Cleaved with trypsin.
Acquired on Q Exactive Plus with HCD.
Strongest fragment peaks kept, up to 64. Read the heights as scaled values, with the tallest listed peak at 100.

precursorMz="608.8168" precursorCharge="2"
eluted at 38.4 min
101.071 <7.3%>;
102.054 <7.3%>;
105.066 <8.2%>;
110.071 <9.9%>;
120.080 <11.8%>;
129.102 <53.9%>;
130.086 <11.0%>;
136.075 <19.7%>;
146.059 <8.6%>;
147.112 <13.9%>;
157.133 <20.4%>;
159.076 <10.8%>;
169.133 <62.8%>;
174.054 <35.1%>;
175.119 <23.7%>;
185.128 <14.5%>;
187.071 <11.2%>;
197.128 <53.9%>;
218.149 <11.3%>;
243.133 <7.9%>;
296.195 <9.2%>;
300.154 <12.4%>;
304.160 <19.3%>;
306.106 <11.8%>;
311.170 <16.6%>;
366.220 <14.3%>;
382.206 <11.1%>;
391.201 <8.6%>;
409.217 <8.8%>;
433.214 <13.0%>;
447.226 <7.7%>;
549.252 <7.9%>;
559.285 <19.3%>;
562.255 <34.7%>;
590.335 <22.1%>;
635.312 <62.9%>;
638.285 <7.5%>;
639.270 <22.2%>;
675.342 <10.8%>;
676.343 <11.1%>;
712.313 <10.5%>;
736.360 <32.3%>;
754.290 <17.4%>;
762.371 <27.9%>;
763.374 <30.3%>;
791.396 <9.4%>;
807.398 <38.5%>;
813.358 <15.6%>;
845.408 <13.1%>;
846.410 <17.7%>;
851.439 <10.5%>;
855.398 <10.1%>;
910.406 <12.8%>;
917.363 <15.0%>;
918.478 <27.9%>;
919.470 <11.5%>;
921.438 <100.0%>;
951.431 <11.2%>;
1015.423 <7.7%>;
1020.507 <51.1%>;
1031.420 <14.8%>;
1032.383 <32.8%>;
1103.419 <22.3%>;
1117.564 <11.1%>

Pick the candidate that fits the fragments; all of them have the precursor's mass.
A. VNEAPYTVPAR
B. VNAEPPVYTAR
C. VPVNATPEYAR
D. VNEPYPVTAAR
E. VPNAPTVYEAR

C
Count of matched b and y ions: 3 for A, 3 for B, 11 for C, 3 for D and 7 for E.

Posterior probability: 99%
Annotation: y8 at 921.438, y5 at 635.312, a2 at 169.133, b2 at 197.128, y9 at 1020.507, y7 at 807.398, y6 at 736.360, y1 at 175.119, Y immonium at 136.075, y10++ at 559.285, int. PVN at 311.170, int. PVNA at 382.206, y10 at 1117.564, b8-NH3 at 791.396, b3 at 296.195, y3 at 409.217, E immonium at 102.054